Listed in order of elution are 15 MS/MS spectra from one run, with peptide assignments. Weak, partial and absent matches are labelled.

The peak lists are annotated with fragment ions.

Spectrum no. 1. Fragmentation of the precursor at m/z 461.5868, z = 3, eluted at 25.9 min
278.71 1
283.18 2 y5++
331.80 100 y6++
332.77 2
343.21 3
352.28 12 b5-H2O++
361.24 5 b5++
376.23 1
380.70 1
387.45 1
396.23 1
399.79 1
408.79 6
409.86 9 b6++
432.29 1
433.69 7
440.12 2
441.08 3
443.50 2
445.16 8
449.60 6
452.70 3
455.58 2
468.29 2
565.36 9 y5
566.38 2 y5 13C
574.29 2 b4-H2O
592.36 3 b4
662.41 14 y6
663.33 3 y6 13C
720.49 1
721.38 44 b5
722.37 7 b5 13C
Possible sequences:
#1 [TMT6plex]-SSSTEPPPPVR, 0.90
Molecular formula: C57[13C]4H100N15[15N]O20 | Calculated mass: 1381.7404 Da | Error: -1.3 ppm

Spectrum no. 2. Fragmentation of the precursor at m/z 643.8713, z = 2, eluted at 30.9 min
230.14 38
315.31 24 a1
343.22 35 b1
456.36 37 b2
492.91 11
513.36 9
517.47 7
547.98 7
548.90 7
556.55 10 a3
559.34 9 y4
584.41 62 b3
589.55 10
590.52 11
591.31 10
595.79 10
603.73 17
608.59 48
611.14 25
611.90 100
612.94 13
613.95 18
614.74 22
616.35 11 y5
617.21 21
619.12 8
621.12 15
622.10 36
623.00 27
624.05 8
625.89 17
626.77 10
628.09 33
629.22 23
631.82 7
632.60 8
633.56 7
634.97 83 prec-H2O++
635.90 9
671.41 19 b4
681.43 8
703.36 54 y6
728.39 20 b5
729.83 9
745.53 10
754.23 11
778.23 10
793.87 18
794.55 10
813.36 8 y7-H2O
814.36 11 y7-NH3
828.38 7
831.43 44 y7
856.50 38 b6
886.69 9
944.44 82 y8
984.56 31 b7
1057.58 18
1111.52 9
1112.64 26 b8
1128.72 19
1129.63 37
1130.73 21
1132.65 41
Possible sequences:
#1 [TMT6plex]-LLQSGQQQR, 0.99
Molecular formula: C51[13C]4H96N17[15N]O17 | Calculated mass: 1285.7305 Da | Error: -1.9 ppm

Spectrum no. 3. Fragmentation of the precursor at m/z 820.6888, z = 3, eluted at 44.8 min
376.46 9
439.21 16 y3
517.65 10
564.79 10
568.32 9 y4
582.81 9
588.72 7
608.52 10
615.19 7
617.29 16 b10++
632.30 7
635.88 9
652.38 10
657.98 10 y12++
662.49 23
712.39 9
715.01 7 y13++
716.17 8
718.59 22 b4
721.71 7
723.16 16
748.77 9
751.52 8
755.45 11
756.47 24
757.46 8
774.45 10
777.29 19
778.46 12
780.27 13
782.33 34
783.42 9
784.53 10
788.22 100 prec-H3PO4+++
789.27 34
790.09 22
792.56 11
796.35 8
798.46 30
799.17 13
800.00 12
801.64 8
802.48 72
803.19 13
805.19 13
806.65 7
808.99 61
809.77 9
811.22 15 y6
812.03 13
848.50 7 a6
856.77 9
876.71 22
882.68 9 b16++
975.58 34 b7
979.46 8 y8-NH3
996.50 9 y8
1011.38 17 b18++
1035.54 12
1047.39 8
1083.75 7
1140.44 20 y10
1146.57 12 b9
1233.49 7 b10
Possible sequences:
#1 [TMT6plex]-EVMESAVGNSSGSGQNEES[Phospho]PR, 0.99
Molecular formula: C91[13C]4H156N28[15N]O43PS | Calculated mass: 2459.0475 Da | Error: -1.2 ppm

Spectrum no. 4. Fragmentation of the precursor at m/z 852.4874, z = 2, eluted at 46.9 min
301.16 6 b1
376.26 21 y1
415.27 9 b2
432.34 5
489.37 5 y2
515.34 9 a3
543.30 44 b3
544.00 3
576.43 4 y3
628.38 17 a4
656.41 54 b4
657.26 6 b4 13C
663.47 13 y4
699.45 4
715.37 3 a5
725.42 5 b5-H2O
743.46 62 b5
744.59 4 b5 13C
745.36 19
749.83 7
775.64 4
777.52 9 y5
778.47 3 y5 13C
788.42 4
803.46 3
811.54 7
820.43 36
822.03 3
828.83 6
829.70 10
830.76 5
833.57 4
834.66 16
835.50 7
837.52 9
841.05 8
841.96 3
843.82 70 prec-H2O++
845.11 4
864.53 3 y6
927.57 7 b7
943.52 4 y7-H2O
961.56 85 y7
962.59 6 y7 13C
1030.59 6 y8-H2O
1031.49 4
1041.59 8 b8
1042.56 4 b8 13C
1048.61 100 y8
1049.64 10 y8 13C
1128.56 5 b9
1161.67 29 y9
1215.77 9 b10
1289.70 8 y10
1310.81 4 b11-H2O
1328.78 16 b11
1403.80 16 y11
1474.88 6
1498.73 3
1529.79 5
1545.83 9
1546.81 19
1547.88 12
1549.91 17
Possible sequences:
#1 [TMT6plex]-ANQISPSNSSLK[TMT6plex], 0.99
Molecular formula: C67[13C]8H128N18[15N]2O24 | Calculated mass: 1702.9619 Da | Error: -1.0 ppm

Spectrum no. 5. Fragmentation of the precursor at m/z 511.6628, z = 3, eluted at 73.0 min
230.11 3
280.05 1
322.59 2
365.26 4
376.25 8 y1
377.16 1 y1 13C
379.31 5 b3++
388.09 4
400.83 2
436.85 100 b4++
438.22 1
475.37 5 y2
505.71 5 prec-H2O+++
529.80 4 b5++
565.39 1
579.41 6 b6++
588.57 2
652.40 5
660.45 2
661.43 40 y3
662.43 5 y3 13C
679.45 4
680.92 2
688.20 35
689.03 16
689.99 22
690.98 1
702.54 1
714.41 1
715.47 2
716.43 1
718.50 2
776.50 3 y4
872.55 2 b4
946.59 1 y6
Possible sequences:
#1 [TMT6plex]-K[TMT6plex]GLDWVK[TMT6plex], 0.99
Molecular formula: C64[13C]12H124N13[15N]3O16 | Calculated mass: 1531.9695 Da | Error: -1.9 ppm

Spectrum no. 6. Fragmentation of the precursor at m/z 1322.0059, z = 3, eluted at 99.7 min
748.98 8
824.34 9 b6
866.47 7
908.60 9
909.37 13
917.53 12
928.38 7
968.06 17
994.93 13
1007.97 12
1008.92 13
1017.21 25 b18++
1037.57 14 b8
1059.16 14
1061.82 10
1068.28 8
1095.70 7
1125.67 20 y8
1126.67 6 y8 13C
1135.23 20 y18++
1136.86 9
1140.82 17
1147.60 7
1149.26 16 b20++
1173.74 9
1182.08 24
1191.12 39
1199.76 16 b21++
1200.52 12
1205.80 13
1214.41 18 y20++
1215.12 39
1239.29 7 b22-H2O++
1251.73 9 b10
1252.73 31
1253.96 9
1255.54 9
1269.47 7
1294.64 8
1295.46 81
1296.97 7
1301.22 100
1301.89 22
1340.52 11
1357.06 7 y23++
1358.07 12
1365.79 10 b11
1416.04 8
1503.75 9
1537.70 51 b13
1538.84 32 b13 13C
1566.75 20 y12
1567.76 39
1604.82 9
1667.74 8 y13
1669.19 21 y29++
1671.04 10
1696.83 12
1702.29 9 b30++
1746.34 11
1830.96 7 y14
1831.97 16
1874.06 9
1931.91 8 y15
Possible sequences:
#1 [TMT6plex]-GLVEPVNVVDNGDGTHTVTYTPSQEGPYM[Oxidation]VSVK[TMT6plex], 0.90
Molecular formula: C168[13C]8H277N41[15N]2O58S | Calculated mass: 3962.9977 Da | Error: -0.5 ppm

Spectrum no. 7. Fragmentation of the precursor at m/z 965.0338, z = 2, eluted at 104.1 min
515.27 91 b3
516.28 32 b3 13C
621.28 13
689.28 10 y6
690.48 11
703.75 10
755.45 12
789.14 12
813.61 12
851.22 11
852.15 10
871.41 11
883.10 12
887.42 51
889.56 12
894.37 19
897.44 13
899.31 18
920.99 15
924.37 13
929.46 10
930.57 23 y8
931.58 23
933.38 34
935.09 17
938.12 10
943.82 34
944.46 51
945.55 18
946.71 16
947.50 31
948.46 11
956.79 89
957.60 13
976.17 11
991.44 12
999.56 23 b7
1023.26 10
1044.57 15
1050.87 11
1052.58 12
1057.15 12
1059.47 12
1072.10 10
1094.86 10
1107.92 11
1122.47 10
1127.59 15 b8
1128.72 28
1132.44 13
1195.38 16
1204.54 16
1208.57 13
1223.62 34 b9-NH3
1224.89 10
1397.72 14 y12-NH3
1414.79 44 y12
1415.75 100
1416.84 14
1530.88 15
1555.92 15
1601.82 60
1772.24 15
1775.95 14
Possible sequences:
#1 [TMT6plex]-VADNQELQLSNLLSR, 0.55
#2 [TMT6plex]-QRIQLMQEVDRQR, 0.05
The fragments do not clearly separate these candidates.

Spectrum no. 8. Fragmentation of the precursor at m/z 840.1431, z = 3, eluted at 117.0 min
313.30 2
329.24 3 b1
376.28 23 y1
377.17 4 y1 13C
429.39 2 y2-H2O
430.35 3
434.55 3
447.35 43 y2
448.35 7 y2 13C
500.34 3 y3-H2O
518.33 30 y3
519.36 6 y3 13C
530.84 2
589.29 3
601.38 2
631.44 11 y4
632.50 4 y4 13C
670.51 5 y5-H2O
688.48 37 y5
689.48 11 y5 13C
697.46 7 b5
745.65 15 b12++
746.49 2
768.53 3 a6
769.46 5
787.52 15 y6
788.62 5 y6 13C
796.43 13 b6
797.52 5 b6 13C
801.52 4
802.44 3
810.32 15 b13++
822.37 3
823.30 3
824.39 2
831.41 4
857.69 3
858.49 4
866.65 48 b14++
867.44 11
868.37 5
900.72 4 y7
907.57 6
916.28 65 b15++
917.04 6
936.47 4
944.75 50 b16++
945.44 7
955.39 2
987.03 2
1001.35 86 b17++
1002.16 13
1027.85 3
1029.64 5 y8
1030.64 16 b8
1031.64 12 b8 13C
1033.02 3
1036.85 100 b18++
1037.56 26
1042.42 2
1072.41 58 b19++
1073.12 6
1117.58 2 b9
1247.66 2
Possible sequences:
#1 [TMT6plex]-VTPAVVAYSENEEIVGLAAK[TMT6plex], 0.99
Molecular formula: C108[13C]8H190N24[15N]2O35 | Calculated mass: 2517.4096 Da | Error: -0.8 ppm

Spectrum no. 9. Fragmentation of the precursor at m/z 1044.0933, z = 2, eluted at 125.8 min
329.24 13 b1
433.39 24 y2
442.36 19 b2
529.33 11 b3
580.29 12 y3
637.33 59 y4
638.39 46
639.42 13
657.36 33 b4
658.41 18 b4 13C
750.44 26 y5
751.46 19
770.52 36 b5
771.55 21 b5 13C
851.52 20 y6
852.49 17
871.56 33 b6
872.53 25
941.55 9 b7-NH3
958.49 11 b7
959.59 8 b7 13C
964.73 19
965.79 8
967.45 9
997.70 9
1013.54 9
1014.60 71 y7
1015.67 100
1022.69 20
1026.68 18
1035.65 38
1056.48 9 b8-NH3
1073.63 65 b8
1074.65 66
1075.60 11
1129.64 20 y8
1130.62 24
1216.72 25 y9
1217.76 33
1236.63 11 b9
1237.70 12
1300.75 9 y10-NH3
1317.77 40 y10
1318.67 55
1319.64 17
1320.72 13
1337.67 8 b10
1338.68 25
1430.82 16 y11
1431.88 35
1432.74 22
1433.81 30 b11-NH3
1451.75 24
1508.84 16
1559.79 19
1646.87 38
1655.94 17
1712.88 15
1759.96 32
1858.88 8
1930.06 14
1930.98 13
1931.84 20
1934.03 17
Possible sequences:
#1 [TMT6plex]-VLSQLTSDYTIGFGK[TMT6plex], 0.99
Molecular formula: C90[13C]8H157N19[15N]2O28 | Calculated mass: 2086.1716 Da | Error: +0.2 ppm

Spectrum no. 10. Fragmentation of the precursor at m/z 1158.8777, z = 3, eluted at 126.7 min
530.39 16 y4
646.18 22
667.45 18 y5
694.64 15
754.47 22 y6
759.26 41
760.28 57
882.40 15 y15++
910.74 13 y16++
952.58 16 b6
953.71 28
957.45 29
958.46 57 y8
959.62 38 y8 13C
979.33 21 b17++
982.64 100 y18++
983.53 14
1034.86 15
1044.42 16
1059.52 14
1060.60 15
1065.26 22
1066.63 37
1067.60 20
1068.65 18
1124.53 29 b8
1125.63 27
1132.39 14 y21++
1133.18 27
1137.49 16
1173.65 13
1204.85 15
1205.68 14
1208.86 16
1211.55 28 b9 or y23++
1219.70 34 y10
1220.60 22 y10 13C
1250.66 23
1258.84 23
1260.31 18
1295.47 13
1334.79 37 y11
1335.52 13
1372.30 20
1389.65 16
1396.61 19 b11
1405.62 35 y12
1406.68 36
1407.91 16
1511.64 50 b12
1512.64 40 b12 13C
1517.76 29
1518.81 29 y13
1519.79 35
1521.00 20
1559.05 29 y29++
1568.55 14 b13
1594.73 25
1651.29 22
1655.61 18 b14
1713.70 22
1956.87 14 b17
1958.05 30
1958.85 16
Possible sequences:
#1 [TMT6plex]-EGTFC[Carbamidomethyl]QTASGQDGSGPFLADFNGFSHLELR, 0.99
Molecular formula: C149[13C]4H225N40[15N]O50S | Calculated mass: 3473.6149 Da | Error: -1.1 ppm

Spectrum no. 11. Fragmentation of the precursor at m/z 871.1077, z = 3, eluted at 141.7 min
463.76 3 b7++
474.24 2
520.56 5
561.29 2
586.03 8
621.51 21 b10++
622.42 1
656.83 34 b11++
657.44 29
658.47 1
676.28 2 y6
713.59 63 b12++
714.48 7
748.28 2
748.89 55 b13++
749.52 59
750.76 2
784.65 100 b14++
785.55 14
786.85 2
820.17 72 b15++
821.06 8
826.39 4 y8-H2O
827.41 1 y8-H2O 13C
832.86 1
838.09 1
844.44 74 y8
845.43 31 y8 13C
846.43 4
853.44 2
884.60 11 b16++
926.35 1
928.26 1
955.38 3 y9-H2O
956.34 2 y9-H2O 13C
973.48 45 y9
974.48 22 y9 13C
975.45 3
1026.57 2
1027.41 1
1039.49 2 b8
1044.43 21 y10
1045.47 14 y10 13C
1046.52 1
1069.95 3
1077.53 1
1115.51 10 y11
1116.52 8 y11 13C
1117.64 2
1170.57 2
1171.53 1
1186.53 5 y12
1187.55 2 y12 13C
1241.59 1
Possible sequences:
#1 [TMT6plex]-EPAPC[Carbamidomethyl]AALMAALAAAEPADSGLER, 0.99
Molecular formula: C108[13C]4H184N29[15N]O37S2 | Calculated mass: 2610.2985 Da | Error: +1.1 ppm

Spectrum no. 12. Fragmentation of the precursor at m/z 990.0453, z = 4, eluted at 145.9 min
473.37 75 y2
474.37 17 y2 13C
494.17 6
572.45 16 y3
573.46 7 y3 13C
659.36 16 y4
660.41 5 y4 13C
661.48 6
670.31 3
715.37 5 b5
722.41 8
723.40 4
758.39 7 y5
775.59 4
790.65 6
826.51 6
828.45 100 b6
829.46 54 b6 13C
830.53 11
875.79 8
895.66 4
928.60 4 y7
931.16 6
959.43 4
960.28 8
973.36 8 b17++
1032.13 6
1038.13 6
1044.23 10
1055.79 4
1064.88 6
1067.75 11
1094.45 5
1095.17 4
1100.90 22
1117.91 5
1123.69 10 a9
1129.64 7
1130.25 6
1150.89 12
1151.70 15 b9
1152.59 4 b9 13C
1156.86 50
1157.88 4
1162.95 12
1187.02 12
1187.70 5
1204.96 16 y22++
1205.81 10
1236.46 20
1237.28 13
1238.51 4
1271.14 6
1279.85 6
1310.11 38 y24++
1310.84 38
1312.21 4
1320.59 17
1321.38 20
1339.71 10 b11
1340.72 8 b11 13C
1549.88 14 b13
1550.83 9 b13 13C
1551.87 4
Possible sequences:
#1 [TMT6plex]-GGEELLPPESTPIPANLSQNLEAAAATQVAVSVPK[TMT6plex], 0.90
Molecular formula: C169[13C]8H292N42[15N]2O57 | Calculated mass: 3956.1512 Da | Error: +0.2 ppm

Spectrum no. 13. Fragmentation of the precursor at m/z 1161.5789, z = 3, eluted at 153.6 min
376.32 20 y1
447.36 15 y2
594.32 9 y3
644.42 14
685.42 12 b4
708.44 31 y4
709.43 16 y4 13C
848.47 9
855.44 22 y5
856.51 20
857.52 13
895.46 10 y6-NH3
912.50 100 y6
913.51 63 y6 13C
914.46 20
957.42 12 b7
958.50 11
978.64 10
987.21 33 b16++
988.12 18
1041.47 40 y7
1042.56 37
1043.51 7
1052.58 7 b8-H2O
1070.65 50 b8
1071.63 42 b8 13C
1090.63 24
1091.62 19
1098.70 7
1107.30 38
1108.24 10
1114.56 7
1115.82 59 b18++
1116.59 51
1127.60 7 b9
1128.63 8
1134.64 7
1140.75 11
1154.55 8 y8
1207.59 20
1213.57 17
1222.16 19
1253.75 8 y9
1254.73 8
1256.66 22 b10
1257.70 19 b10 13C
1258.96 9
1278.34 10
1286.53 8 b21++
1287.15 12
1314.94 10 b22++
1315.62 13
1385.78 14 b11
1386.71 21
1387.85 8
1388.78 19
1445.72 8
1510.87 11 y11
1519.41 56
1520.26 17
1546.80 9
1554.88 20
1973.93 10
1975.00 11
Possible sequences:
#1 [TMT6plex]-LDLNGNTLGEEGC[Carbamidomethyl]EQLQEVLEGFNM[Oxidation]AK[TMT6plex], 0.99
Molecular formula: C142[13C]8H242N36[15N]2O52S2 | Calculated mass: 3481.7111 Da | Error: +1.1 ppm

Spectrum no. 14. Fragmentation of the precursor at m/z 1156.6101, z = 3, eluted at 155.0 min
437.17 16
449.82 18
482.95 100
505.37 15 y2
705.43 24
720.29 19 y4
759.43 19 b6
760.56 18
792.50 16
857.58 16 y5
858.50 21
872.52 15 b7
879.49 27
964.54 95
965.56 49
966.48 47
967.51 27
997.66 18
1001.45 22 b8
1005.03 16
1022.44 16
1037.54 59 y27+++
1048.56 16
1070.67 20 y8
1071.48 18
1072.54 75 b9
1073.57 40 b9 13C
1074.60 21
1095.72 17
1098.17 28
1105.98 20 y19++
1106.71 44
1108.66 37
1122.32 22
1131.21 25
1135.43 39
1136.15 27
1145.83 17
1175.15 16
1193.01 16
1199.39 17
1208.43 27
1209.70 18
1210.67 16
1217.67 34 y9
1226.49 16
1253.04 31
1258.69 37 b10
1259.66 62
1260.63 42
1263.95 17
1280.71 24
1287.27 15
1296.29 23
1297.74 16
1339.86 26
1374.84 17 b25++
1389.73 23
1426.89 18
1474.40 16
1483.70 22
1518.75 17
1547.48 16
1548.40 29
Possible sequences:
#1 [TMT6plex]-AGVC[Carbamidomethyl]AALEAWPALQIAVENGFGGVHSQEK[TMT6plex], 0.90
Molecular formula: C149[13C]8H245N39[15N]2O45S | Calculated mass: 3466.8073 Da | Error: +0.3 ppm

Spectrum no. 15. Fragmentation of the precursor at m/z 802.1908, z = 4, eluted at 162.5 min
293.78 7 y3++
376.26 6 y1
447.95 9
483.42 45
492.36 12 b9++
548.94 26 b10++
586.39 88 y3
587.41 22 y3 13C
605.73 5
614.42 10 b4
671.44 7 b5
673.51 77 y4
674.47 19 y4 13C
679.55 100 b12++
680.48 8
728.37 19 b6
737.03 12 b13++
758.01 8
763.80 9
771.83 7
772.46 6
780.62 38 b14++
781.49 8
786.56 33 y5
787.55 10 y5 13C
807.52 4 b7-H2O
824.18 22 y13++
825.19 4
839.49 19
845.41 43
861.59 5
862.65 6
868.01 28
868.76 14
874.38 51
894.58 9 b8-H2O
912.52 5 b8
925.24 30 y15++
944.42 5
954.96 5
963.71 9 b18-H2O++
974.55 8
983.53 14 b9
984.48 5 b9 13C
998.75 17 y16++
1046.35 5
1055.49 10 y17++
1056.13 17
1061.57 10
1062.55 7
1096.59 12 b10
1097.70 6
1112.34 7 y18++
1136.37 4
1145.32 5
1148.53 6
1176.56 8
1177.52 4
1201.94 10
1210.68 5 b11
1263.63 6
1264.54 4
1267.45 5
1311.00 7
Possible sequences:
#1 [TMT6plex]-LEAAGGPSALNFDSPSSLFESLISPIK[TMT6plex], 0.99
Molecular formula: C140[13C]8H235N31[15N]2O45 | Calculated mass: 3204.7324 Da | Error: +0.5 ppm

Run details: The sample originates from Homo sapiens. Proteolysis: trypsin. Which instrument and fragmentation? Orbitrap Fusion Lumos and CID. Fragment tolerance: 0.5 m/z.